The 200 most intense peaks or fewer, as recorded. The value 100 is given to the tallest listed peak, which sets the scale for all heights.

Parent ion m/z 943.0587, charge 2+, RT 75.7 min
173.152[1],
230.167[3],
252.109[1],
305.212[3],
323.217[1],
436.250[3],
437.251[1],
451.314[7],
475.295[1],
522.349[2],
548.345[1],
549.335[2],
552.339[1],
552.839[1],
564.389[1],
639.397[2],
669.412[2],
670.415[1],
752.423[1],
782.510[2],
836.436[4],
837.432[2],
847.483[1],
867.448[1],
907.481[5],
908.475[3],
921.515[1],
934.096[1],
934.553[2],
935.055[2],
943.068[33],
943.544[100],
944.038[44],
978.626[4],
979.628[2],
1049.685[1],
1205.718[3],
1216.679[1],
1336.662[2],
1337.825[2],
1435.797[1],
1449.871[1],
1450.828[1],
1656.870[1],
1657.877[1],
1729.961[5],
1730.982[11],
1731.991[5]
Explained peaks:
  451.314 y1
  522.349 y2
  669.412 y3
  782.510 y4
  978.626 y6
  1049.685 y7
  1449.871 y11
  436.250 b1
  549.335 b2
  836.436 b5
  907.481 b6
  1216.679 b9
  934.553 precursor-NH3^2
  305.212 tag ion
  437.251 b1 iso1
  670.415 y3 iso1
  837.432 b5 iso1
  935.055 precursor-NH3^2 iso1
  979.628 y6 iso1
Call: (+304.21)-MISAEAPVLFAK(+304.21)
Assignment confidence: highly likely, 90%
PTMs: a TMTpro tag on the N-terminus and a TMTpro tag on K12 | Chemical formula: C75[13C]14H147N15[15N]4O22S | Theoretical neutral mass: 1884.1040 Da | Precursor mass error: -0.6 ppm | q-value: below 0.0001 | Measured neutral mass: 1884.103 Da | Order not shown by the fragments: S3-E5, P7-V8

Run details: The study's record names Homo sapiens and Bos taurus. The study develops a post-labelling treatment to reverse over-labelling of serine, threonine and tyrosine residues by NHS-ester isobaric (TMT) reagents, aiming to improve identification and quantitation. A BSA/casein digest was treated with methanol, ammonium hydroxide, hydroxylamine or methylamine, and TMTpro-labelled Expi293 human cell peptides were quenched with Tris, hydroxylamine or methylamine, then pooled and phospho-enriched to test compatibility with phosphopeptides. Tryptic digests labelled with TMTpro, quenched/treated with Tris, hydroxylamine or methylamine (or methanol, ammonium hydroxide for protein mix, 3 h); channels pooled and phosphopeptides enriched with magnetic Zr IMAC beads; LC-MS/MS on Orbitrap Ascend. Experimental condition: strain: Expi293; material: cell line tryptic peptides; treatment: Tris quench. The enzyme used for digestion was trypsin. Run on Orbitrap Ascend, fragmented with HCD.